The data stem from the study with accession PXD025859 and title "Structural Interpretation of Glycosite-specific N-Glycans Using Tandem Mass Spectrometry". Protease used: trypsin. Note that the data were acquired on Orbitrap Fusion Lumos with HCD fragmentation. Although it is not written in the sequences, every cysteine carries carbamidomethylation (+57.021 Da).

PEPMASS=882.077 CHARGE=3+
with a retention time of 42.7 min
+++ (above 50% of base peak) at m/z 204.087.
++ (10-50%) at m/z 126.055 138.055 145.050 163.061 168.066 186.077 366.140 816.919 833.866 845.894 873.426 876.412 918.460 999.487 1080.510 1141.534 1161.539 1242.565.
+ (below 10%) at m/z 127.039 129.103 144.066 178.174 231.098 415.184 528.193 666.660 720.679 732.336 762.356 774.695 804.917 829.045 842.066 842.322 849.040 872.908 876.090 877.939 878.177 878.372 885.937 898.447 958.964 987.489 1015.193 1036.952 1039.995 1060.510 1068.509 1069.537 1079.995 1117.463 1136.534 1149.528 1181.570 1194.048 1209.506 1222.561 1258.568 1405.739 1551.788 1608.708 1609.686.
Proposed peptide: KEDIAIN[Ammonia-loss]GEVEGKEEEEQETQEK (prob. 0.35)
Peak labels: 762.356: y6, 732.336: y12++, 1079.995: y19++, 1136.534: y20++, 1194.048: y21++, 1258.568: y22++, 1181.570: b11, 129.103: y1-H2O, 876.090: prec-H2O+++, 876.412: prec-NH3+++